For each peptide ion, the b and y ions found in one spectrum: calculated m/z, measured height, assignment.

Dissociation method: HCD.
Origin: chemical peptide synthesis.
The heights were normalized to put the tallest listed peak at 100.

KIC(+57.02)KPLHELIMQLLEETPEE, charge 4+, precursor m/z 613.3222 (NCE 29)
148.06 79 y1
242.19 1 b2
277.10 4 y2
373.88 1 b9 3+
374.16 72 y3
475.20 7 y4
497.94 18 b12 3+
503.78 3 b8 2+
530.31 2 b4
535.64 9 b13 3+
560.32 13 b9 2+
573.33 5 b14 3+
616.35 6 b15 3+
616.86 42 b10 2+
659.36 2 b16 3+
682.38 51 b11 2+
693.04 12 b17 3+
725.40 2 b18 3+
733.29 5 y6
746.41 100 b12 2+
768.41 5 b19 3+
802.95 91 b13 2+
846.37 3 y7
859.50 32 b14 2+
924.02 20 b15 2+
988.54 14 b16 2+
1039.06 11 b17 2+
1232.72 2 b10

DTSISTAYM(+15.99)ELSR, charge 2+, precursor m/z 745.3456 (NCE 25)
175.12 4 y1
217.08 9 b2
262.15 14 y2
304.11 23 b3
375.24 4 y3
407.69 1 y6 2+
417.20 11 b4
443.21 1 y7 2+
493.73 1 y8 2+
504.23 9 b5
504.28 7 y4
537.25 5 y9 2+
593.79 5 y10 2+
605.28 2 b6
637.31 5 y11 2+
651.31 13 y5
676.31 3 b7
687.83 1 y12 2+
814.38 43 y6
839.38 1 b8
885.41 31 y7
986.46 34 y8
1073.49 100 y9
1115.46 1 b10
1186.58 7 y10
1228.54 1 b11
1273.61 6 y11
1315.57 1 b12

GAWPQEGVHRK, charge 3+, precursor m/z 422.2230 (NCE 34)
129.07 12 b2
147.11 17 y1
220.64 4 y3 2+
303.21 5 y2
315.15 3 b3
427.24 11 y7 2+
440.27 12 y3
475.76 100 y8 2+
539.34 4 y4
568.80 6 y9 2+
596.36 22 y5
725.41 44 y6
853.46 25 y7
950.52 5 y8

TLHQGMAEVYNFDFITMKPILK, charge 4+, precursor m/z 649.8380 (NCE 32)
147.11 24 y1
187.14 9 y3 2+
215.14 8 b2
260.20 18 y2
334.66 3 b6 2+
352.20 15 b3
370.18 7 b7 2+
373.28 2 y3
415.76 8 y7 2+
434.70 13 b8 2+
470.33 55 y4
472.30 6 y8 2+
480.26 12 b4
484.24 5 b9 2+
537.28 14 b5
545.84 12 y9 2+
598.43 19 y5
603.35 20 y10 2+
668.32 31 b6
676.89 48 y11 2+
729.47 18 y6
733.91 53 y12 2+
739.36 38 b7
815.44 61 y13 2+
830.52 76 y7
864.97 12 y14 2+
868.40 100 b8
929.49 5 y15 2+
943.60 29 y8
965.01 2 y16 2+
967.47 31 b9
1090.67 19 y9
1205.70 21 y10
1352.76 8 y11
1466.81 3 y12

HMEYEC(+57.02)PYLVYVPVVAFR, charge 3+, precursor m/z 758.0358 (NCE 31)
175.12 12 y1
269.11 3 b2
322.19 2 y2
344.71 18 y6 2+
393.22 3 y3
394.24 3 y7 2+
398.15 2 b3
425.65 13 b6 2+
474.17 13 b7 2+
492.29 8 y4
555.70 14 b8 2+
561.21 4 b4
591.36 2 y5
612.25 9 b9 2+
688.41 100 y6
690.26 13 b5
787.48 21 y7
850.29 49 b6
856.45 2 y14 2+
950.55 53 y8
1049.61 30 y9
1110.40 33 b8
1162.70 10 y10
1223.49 19 b9
1322.55 12 b10

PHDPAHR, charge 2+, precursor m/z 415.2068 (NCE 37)
175.12 22 y1
235.12 34 b2
312.18 3 y2
350.15 2 b3
366.68 5 y6 2+
480.27 100 y4
595.29 9 y5
732.35 1 y6

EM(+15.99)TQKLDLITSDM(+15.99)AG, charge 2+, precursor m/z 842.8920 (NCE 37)
147.08 16 y2
277.09 63 b2
294.11 100 y3
378.13 13 b3
409.14 29 y4
431.70 5 b7 2+
488.24 15 b8 2+
496.17 11 y5
506.19 20 b4
544.79 5 b9 2+
595.31 4 b10 2+
597.22 27 y6
634.29 11 b5
747.37 39 b6
862.40 62 b7
975.48 87 b8
1088.57 28 b9